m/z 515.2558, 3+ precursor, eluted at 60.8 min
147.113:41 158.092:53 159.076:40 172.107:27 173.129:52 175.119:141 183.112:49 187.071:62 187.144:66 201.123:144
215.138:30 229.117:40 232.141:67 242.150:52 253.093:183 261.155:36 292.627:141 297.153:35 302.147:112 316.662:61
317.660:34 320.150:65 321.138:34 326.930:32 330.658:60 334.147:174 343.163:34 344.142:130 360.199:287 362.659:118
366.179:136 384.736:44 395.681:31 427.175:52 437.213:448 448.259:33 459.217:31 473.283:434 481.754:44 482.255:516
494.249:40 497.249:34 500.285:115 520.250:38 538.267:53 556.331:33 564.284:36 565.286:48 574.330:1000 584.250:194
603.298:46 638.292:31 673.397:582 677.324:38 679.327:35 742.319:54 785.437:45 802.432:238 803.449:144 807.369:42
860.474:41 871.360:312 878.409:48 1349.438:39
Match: HDIAM[Oxidation]TGEVTLQGR - confident, 99%
Molecular formula: C63H106N20O23S
Precursor error: -0.3 ppm
Backbone bonds with an ion: 11 of 13
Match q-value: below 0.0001
Residues whose order the peaks leave open: H1-D2, T6-G7
Annotated peaks:
147.113:41(?) 158.092:53(y1-NH3) 159.076:40(int. TG) 172.107:27(?) 173.129:52(int. VT-CO) 175.119:141(y1) 183.112:49(int. VT-H2O) 187.071:62(int. GE) 187.144:66(int. TL-CO) 201.123:144(int. VT)
215.138:30(int. TL) 229.117:40(int. DI) 232.141:67(y2) 242.150:52(int. LQ) 253.093:183(b2) 261.155:36(?) 292.627:141(b5++) 297.153:35(?) 302.147:112(?) 316.662:61(?)
317.660:34(?) 320.150:65(?) 321.138:34(?) 326.930:32(?) 330.658:60(?) 334.147:174(b6-H2O++) 343.163:34(?) 344.142:130(?) 360.199:287(y3) 362.659:118(b7-H2O++)
366.179:136(b3) 384.736:44(?) 395.681:31(?) 427.175:52(b8-H2O++) 437.213:448(b4) 448.259:33(?) 459.217:31(?) 473.283:434(y4) 481.754:44(?) 482.255:516(?)
494.249:40(?) 497.249:34(?) 500.285:115(?) 520.250:38(b5-CH4SO) 538.267:53(?) 556.331:33(?) 564.284:36(?) 565.286:48(?) 574.330:1000(y5) 584.250:194(b5)
603.298:46(?) 638.292:31(?) 673.397:582(y6) 677.324:38(?) 679.327:35(?) 742.319:54(b7) 785.437:45(?) 802.432:238(y7) 803.449:144(?) 807.369:42(?)
860.474:41(?) 871.360:312(b8) 878.409:48(?) 1349.438:39(?)

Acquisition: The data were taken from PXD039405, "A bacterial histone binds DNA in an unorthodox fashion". Conditions of this sample: organism: Bdellovibrio bacteriovorus; material: cells; extract: whole cell extract; method: Q Exactive, HCD, 120 min gradient. Proteins were digested with trypsin. The technique used to fragment the peptides was HCD.